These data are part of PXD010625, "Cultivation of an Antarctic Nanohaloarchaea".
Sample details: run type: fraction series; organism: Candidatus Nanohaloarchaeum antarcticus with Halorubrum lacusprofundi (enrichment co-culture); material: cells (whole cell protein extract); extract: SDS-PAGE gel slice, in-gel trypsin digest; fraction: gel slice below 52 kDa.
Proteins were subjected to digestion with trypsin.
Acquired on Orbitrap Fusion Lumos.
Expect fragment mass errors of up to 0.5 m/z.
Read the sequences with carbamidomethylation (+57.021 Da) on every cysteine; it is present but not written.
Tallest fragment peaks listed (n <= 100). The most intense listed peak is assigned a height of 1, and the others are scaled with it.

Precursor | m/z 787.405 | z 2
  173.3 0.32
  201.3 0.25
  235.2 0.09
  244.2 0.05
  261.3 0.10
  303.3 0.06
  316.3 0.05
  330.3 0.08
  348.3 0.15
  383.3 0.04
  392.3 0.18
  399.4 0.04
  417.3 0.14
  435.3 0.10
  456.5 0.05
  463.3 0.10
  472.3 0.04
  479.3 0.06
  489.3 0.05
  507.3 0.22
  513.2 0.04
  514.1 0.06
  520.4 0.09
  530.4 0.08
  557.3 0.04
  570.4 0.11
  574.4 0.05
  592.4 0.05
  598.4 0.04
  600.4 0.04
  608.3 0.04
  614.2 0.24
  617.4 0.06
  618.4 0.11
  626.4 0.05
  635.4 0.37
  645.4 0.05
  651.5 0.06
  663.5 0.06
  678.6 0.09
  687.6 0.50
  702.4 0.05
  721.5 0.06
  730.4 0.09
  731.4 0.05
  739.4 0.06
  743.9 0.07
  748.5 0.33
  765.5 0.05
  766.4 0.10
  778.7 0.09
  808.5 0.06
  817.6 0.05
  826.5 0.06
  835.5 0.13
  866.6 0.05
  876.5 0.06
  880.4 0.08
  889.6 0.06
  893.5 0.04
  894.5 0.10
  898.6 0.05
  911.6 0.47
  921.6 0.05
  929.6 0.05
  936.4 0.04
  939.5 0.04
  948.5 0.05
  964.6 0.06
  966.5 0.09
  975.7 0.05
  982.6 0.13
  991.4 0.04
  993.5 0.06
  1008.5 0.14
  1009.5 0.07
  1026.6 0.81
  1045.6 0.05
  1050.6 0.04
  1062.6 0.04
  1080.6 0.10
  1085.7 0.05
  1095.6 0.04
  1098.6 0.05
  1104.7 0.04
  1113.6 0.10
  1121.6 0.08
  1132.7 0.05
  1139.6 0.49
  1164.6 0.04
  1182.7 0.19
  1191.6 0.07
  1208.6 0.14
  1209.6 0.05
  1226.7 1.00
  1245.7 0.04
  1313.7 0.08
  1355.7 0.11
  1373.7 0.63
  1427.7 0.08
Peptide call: SLFSLDYLKDMNK [90%]
PTMs: none
Elemental formula: C71H112N16O22S
Monoisotopic mass: 1572.7858 Da
Cleavages seen: 11 of 12
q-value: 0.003
Observed mass: 1572.795 Da
Cleavage: one end was not made by the enzyme
Peak assignments: 173.3 a2, 201.3 b2, 244.2 y2-17, 261.3 y2, 330.3 b3-18, 348.3 b3, 392.3 y3, 417.3 b4-18, 435.3 b4, 489.3 y4-18, 507.3 y4, 520.4 a5, 530.4 b5-18, 570.4 y9(2+), 614.2 y10(2+), 617.4 y5-18, 618.4 y5-17, 635.4 y5, 645.4 b6-18, 663.5 b6, 678.6 y11-18(2+), 687.6 y11(2+), 730.4 y6-18, 748.5 y6, 778.7 prec-18(2+), 808.5 b7-18, 826.5 b7, 893.5 y7-18, 894.5 y7-17, 911.6 y7, 921.6 b8-18, 939.5 b8, 1008.5 y8-18, 1026.6 y8, 1050.6 b9-17, 1121.6 y9-18, 1139.6 y9, 1164.6 b10-18, 1182.7 b10, 1208.6 y10-18, 1226.7 y10, 1313.7 b11, 1355.7 y11-18, 1373.7 y11, 1427.7 b12